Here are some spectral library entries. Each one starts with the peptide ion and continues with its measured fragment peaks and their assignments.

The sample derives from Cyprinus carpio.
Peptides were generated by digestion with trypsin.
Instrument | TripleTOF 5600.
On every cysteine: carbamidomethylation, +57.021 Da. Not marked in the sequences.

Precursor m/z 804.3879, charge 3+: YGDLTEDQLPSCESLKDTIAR
136.074 19 imm(Y)
175.124 11
201.117 8
231.093 11
244.096 11
264.135 8
265.116 8
268.137 8
330.168 13 DLT internal
336.120 39 b3
346.127 8 TED internal
355.131 13
373.219 11
387.197 8
421.207 13
432.192 11
460.292 22 y4
474.186 10 TEDQ internal
486.230 8
498.227 8
571.333 8
575.322 11 y5
587.279 8
596.810 8 y10²⁺
652.281 8
688.848 76 y12²⁺
703.420 11 y6
720.365 8
745.394 8 y13²⁺
754.379 11
809.930 8
903.550 11
931.446 19 y16²⁺
981.964 19 y17²⁺
1038.500 8 y18²⁺
1192.581 13 y10
1279.610 8
1279.625 11 y11
1358.697 8 y12-H2O
1376.681 100 y12
Reliability: almost certain

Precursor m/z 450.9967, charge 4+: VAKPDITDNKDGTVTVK
129.102 96 y1-H2O
130.089 24 y1-NH3
147.112 11 y1
175.121 11
200.140 19 AK internal
209.092 11
213.085 19 PD internal
226.117 11
246.180 23 y2
326.167 13
347.227 22 y3
355.158 13
368.212 13
384.232 81
438.190 11
446.303 11 y4
481.275 31 y9²⁺
482.265 11
497.307 12
511.294 35 b5
524.240 17
542.255 13
547.344 13 y5
567.378 11
589.304 41 y11²⁺
602.291 11
604.368 33 y6
624.366 20 b6
634.339 11
703.360 11 y13²⁺
719.392 40 y7
741.395 12
742.877 12 y14-H2O²⁺
743.389 11 y14-NH3²⁺
751.886 100 y14²⁺
767.352 15
1076.564 15 y10
1177.615 11 y11
1204.566 46
1205.580 72
Reliability: almost certain